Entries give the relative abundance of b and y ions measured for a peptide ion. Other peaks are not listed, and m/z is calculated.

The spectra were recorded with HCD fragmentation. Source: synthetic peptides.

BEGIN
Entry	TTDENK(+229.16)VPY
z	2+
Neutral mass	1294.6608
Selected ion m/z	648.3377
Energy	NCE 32
MZ         abundance  annotation
182.08     3.0        y1
203.10     10.0       b2
279.13     100.0      y2
318.13     5.0        b3
378.20     3.0        y3
447.17     4.0        b4
459.74     13.0       b6^2
509.27     2.0        b7^2
735.46     3.0        y4
849.50     6.0        y5
918.47     48.0       b6
978.55     4.0        y6
1017.54    65.0       b7
1093.57    9.0        y7
END

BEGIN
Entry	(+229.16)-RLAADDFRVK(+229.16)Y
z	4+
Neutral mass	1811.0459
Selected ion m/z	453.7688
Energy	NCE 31
MZ         abundance  annotation
182.08     6.0        y1
193.64     3.0        b1^2
285.70     1.0        b3^2
378.73     13.0       b5^2
392.22     3.0        b8^3
436.25     97.0       b6^2
471.29     100.0      y5^2
509.78     2.0        b7^2
528.81     7.0        y6^2
539.34     6.0        y2
586.32     5.0        y7^2
621.84     7.0        y8^2
638.41     6.0        y3
657.36     4.0        y9^2
END

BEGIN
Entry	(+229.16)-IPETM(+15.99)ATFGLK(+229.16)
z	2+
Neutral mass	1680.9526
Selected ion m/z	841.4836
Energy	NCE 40
MZ         abundance  annotation
343.25     100.0      b1
376.28     51.0       y1
440.31     4.0        b2
489.36     16.0       y2
546.38     47.0       y3
569.35     10.0       b3
670.40     8.0        b4
693.45     40.0       y4
794.50     25.0       y5
817.43     1.0        b5
865.53     19.0       y6
1242.66    2.0        y9
1339.71    2.0        y10
END

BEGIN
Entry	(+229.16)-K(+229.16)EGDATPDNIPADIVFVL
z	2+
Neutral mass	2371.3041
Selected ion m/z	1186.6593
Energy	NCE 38
MZ         abundance  annotation
231.17     2.0        y2
587.43     6.0        b1
693.87     100.0      b9^2
716.47     5.0        b2
750.41     53.0       b10^2
773.49     1.0        b3
798.94     2.0        b11^2
834.45     2.0        b12^2
888.52     19.0       b4
891.97     26.0       b13^2
948.51     3.0        b14^2
959.56     7.0        b5
998.04     1.0        b15^2
1060.60    16.0       b6
1272.68    7.0        b8
1386.73    14.0       b9
1499.81    7.0        b10
END

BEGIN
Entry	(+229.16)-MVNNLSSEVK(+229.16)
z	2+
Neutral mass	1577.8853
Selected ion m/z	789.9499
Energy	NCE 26
MZ         abundance  annotation
361.21     71.0       b1
376.28     88.0       y1
460.28     66.0       b2
475.34     61.0       y2
574.32     39.0       b3
604.39     17.0       y3
688.36     44.0       b4
691.42     44.0       y4
778.45     100.0      y5
801.45     78.0       b5
888.48     32.0       b6
891.53     30.0       y6
975.51     10.0       b7
1005.58    30.0       y7
1104.56    62.0       b8
1119.62    66.0       y8
1203.62    57.0       b9
1218.69    59.0       y9
END

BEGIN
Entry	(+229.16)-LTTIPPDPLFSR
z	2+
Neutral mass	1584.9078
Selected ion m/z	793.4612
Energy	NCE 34
MZ         abundance  annotation
175.12     3.0        y1
343.25     11.0       b1
444.30     6.0        b2
545.35     23.0       b3
619.36     100.0      y5
658.43     38.0       b4
928.49     16.0       y8
967.57     24.0       b7
1041.57    2.0        y9
1142.62    2.0        y10
1243.67    4.0        y11
END

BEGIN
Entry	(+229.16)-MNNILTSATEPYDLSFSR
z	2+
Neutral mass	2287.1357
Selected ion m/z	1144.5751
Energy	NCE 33
MZ         abundance  annotation
175.12     14.0       y1
262.15     4.0        y2
361.21     23.0       b1
409.22     3.0        y3
475.25     19.0       b2
496.25     11.0       y4
589.30     52.0       b3
609.34     100.0      y5
702.38     56.0       b4
724.36     5.0        y6
815.46     43.0       b5
916.51     25.0       b6
984.48     48.0       y8
1003.54    12.0       b7
1074.58    11.0       b8
1175.63    8.0        b9
1214.57    8.0        y10
1285.61    8.0        y11
1304.67    23.0       b10
1372.64    13.0       y12
1473.69    14.0       y13
1586.77    10.0       y14
1679.81    5.0        b13
END

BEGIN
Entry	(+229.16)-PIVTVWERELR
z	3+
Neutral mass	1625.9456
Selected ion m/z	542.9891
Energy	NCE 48
MZ         abundance  annotation
175.12     91.0       y1
287.18     9.0        y4^2
288.20     74.0       y2
327.22     4.0        b1
417.25     17.0       y3
440.31     100.0      b2
444.74     2.0        y6^2
494.27     3.0        y7^2
539.38     52.0       b3
544.80     3.0        y8^2
573.35     5.0        y4
594.33     4.0        y9^2
605.86     6.0        b8^2
640.42     35.0       b4
670.38     2.0        b9^2
726.92     2.0        b10^2
739.49     7.0        b5
888.47     2.0        y6
END

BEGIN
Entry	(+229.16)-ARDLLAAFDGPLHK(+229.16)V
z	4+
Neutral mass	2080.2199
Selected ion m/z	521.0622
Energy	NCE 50
MZ         abundance  annotation
118.09     2.0        y1
286.67     57.0       b3^2
301.21     8.0        b1
306.71     20.0       y3^2
343.21     17.0       b4^2
363.25     1.0        y4^2
399.76     33.0       b5^2
435.27     78.0       b6^2
440.28     7.0        y6^2
470.79     93.0       b7^2
475.34     100.0      y2
544.33     22.0       b8^2
572.34     12.0       b3
601.84     71.0       b9^2
612.40     34.0       y3
630.35     31.0       b10^2
678.88     2.0        b11^2
685.42     7.0        b4
725.49     7.0        y4
798.50     9.0        b5
822.54     2.0        y5
869.54     18.0       b6
879.56     2.0        y6
940.58     17.0       b7
1087.65    1.0        b8
1202.67    10.0       b9
1259.69    7.0        b10
END

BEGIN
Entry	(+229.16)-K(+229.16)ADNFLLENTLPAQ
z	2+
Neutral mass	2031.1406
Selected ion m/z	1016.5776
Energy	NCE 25
MZ         abundance  annotation
147.08     14.0       y1
218.11     6.0        y2
315.17     100.0      y3
428.25     9.0        y4
587.43     1.0        b1
630.89     6.0        b7^2
643.34     1.0        y6
695.41     10.0       b8^2
752.43     13.0       b9^2
773.49     6.0        b3
802.96     57.0       b10^2
859.50     61.0       b11^2
908.02     2.0        b12^2
943.54     8.0        b13^2
1034.60    1.0        b5
1147.69    2.0        b6
1260.77    3.0        b7
1389.81    3.0        b8
1503.86    1.0        b9
1604.90    2.0        b10
1717.99    7.0        b11
END